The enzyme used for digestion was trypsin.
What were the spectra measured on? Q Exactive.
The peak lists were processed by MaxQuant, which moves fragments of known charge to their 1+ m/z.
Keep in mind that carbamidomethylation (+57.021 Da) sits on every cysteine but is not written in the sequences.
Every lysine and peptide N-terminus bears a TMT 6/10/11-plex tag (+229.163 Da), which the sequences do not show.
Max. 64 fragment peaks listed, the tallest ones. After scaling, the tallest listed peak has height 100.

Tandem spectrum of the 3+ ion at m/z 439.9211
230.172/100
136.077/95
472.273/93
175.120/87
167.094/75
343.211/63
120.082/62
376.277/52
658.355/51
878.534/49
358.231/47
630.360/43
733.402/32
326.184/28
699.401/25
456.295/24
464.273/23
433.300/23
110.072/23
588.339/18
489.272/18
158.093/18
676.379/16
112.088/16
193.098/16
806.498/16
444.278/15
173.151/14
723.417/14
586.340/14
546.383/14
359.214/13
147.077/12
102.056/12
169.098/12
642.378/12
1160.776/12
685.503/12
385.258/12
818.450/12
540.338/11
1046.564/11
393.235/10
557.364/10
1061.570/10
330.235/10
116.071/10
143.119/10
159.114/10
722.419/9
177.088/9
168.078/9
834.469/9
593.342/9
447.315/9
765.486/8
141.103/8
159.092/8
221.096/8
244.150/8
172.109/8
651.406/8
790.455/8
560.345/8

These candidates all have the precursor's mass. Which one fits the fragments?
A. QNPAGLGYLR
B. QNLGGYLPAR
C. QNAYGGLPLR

Answer: B

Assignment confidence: high
Identified fragments:
175.120  y1
343.211  y3
172.109  y3++
456.295  y4
676.379  y6
733.402  y7
358.231  b1
472.273  b2
642.378  b4
699.401  b5
158.093  y1-NH3
326.184  y3-NH3
330.235  a1
444.278  a2
557.364  a3
112.088  immonium R-NH3
136.077  immonium Y
230.172  intact tag